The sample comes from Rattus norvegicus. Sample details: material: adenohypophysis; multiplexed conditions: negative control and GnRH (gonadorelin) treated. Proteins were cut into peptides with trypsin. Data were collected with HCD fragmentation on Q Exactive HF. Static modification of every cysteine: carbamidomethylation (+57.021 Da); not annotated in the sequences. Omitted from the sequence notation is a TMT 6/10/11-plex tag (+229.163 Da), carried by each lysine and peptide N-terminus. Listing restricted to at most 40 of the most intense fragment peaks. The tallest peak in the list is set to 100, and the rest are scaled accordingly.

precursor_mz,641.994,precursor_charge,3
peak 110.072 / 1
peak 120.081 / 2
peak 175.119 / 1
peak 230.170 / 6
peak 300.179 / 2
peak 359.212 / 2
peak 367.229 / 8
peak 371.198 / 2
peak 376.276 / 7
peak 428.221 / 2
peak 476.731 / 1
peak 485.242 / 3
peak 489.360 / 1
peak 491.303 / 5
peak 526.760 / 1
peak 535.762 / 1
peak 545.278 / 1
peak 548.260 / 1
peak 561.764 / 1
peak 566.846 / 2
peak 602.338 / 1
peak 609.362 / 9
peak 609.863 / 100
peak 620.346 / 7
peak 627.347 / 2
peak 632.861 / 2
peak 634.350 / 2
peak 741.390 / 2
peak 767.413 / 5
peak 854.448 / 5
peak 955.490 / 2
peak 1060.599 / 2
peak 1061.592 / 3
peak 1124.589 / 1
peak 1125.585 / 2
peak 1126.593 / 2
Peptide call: HPYNNNTSFEDK
Probability: 0.99
Next best: nothing close
PTMs: only the fixed ones; Chemical formula: C79[13C]8H128N20[15N]2O27; Explained intensity: 32%; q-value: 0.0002; Residues the ladder does not order: P2-Y3
Peaks accounted for: y1 (376.276) | y2 (491.303) | y3 (620.346) | y4 (767.413) | y5 (854.448) | y6 (955.490) | b1 (367.229) | b3 (627.347) | b4 (741.390) | b4²⁺ (371.198) | b5²⁺ (428.221) | b6²⁺ (485.242) | b7²⁺ (535.762) | y3-H2O (602.338) | b6-NH3²⁺ (476.731) | b7-H2O²⁺ (526.760) | immonium H (110.072) | immonium F (120.081) | intact tag (230.170)